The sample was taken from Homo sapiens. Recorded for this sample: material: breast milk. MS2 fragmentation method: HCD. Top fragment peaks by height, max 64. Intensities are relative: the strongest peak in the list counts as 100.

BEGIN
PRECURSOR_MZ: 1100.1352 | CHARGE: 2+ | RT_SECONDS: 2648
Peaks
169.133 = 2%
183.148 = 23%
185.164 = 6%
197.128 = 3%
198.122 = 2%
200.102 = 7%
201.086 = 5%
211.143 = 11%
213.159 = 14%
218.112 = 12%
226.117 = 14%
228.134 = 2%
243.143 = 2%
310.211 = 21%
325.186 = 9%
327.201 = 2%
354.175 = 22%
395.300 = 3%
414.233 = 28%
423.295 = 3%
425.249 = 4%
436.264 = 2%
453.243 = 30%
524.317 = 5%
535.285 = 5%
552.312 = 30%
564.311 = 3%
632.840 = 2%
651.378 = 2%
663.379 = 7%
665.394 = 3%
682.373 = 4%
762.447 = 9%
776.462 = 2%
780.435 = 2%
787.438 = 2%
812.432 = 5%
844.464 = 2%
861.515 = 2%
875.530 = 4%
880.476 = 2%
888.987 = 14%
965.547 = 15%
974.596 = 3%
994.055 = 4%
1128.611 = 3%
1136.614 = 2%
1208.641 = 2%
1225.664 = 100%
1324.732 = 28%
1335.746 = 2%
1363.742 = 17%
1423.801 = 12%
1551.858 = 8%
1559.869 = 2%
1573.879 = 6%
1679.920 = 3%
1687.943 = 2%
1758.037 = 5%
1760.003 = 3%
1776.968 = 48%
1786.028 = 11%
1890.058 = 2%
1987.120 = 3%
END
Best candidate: VLPIPQQVVPYPQRAVPVQA (near certain, 99%)
Mods: none
Protein's organism: Homo sapiens
Order not fixed by the main ion series: V1-L2, P12-V16, P17-V18, Q19-A20
Matched peaks:
- 1225.664: y11
- 1776.968: y16
- 552.312: PQQVV internal
- 453.243: PQQV internal
- 414.233: y4
- 1324.732: y12
- 183.148: LP-CO internal
- 354.175: PQQ internal
- 310.211: b3
- 965.547: y9
- 226.117: PQ internal
- 888.987: y16++
- 213.159: b2
- 1423.801: y13
- 218.112: y2
- 1786.028: b16
- 211.143: LP internal
- 325.186: PVQ internal
- 1551.858: y14
- 663.379: PIPQQV internal
- 200.102: y2-H2O
- 185.164: a2
- 201.086: y2-NH3
- 1758.037: a16
- 994.055: y18++
- 875.530: b8
- 197.128: VP internal
- 395.300: a4
- 974.596: b9
- 564.311: PIPQQ internal
- 1128.611: y10
- 423.295: b4
- 1987.120: y18
- 1679.920: y15
- 169.133: VP-CO internal
- 880.476: y16-NH3++
- 327.201: QVV internal
- 228.134: QV internal
- 1208.641: y11-NH3
- 198.122: PQ-CO internal
- 1890.058: y17
- 776.462: b7